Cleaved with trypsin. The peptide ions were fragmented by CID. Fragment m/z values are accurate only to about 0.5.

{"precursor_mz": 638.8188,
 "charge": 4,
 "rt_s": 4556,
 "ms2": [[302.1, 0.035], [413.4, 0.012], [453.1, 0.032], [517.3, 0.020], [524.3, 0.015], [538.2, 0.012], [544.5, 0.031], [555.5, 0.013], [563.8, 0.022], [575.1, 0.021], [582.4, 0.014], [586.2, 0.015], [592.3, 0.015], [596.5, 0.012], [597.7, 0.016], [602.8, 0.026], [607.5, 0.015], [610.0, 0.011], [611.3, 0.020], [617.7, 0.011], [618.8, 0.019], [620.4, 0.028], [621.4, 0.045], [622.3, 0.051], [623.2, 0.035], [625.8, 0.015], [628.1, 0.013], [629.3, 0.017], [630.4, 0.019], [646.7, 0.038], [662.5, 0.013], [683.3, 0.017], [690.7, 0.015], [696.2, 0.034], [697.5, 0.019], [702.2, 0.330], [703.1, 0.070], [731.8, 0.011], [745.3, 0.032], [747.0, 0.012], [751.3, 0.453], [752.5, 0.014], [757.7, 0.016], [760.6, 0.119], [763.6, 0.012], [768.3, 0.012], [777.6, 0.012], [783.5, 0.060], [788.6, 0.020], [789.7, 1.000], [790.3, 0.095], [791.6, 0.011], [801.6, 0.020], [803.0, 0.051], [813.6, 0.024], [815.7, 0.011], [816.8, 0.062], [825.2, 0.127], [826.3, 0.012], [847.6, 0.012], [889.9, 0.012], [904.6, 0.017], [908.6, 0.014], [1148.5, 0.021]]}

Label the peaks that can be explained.
y11++ 602.8 | y12++ +S 646.7 | y14++ +DL 760.6 | y15++ +E 825.2 | y19+++ 702.2 | y20+++ +F 751.3 | y21+++ +D 789.7 | b3+ +DAD 302.1 | b9++ 517.3 | b10+ +D 1148.5 | b11-H2O++ 622.3

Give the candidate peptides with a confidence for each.
DADFGRLEEDLSKVGEEM[Oxidation]GVVIK (99%)

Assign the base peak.
The identity of the m/z 789.7 peak is y21+++: the last 21 residues (DFGRLEEDLSKVGEEMGVVIK), charge 3+.